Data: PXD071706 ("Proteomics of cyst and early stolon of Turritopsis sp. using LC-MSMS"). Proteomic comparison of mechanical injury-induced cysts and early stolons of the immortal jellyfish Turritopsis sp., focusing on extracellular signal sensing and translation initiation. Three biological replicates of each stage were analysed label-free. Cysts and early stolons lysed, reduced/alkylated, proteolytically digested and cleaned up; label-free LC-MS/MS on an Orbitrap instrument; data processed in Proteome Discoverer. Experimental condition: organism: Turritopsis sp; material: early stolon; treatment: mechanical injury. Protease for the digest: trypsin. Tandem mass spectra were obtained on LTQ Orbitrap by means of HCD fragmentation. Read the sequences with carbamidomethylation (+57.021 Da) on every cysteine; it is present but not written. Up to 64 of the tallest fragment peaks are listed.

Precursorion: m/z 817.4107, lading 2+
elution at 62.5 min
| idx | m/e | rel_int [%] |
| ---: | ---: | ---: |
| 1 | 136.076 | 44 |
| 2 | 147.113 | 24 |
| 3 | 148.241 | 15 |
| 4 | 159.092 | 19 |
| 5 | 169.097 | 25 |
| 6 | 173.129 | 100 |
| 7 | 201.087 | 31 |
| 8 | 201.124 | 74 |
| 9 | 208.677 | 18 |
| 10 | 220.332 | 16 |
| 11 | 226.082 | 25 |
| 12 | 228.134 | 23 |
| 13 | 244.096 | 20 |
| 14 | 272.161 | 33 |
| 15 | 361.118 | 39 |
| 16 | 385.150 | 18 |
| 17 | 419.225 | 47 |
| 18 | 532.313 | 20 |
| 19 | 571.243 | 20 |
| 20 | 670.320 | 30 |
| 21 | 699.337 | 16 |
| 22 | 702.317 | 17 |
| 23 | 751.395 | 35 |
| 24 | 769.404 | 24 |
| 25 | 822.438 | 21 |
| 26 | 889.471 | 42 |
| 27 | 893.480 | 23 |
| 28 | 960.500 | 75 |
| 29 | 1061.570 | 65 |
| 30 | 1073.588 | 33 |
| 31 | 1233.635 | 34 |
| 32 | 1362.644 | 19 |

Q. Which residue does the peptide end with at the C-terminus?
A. K, lysine.

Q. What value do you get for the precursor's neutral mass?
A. The calculation (m/z − 1.00728) × 2 returns 1632.807 Da.

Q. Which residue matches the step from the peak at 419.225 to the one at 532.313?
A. The separation is 113.088, consistent with leucine or isoleucine (L/I) at residue mass 113.084.

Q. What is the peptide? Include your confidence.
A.
1. SIAECLADELINASK | high

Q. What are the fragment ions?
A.
y1 147.113
a2 173.129
internal AE 201.087
b2 201.124
internal IN 228.134
b3 272.161
internal AEC 361.118
y4 419.225
y5 532.313
y8 889.471
y9 960.500
y10 1073.588
y12 1362.644